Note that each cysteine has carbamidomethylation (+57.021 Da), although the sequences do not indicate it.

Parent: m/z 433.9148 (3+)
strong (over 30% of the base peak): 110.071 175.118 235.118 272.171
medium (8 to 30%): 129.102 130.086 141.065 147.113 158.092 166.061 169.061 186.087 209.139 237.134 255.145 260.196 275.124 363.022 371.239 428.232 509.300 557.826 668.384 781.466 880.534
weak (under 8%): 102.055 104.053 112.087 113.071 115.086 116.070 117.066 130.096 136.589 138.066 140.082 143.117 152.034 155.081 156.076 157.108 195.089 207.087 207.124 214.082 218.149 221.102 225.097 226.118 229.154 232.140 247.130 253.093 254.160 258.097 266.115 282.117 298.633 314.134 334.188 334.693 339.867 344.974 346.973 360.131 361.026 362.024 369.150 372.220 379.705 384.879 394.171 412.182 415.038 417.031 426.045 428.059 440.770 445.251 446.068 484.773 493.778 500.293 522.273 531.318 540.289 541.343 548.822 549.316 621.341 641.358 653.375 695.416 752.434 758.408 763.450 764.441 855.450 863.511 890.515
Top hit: ANPHVIHRDIK
P(correct): 99%
Theoretical neutral mass: 1298.7208 Da | Explained intensity: 42% | Bond coverage: 7 of 10 | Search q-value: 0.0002 | Observed mass: 1298.723 Da | Stretches of unproven order: A1-N2, H7-D9
Assigned peaks:
immonium H: 110.071
y7: 880.534
y6: 781.466
y8++: 509.300
y1-H2O: 129.102
b2-NH3: 169.061
y9++: 557.826
b2: 186.087
a2: 158.092
y1: 147.113
a3: 255.145
y5: 668.384
y2: 260.196
y1-NH3: 130.086
y9+++: 372.220
immonium R-NH3: 112.087
y7++: 440.770
internal-PHV: 334.188
y8+++: 339.867
y9-NH3++: 549.316
y8-H2O++: 500.293
y9-H2O++: 548.822
y6-H2O: 763.450
y6-NH3: 764.441
y5++: 334.693
b3-NH3: 266.115
y7-NH3: 863.511

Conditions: Cleaved with trypsin. MS/MS on Q Exactive HF, fragmentation by HCD.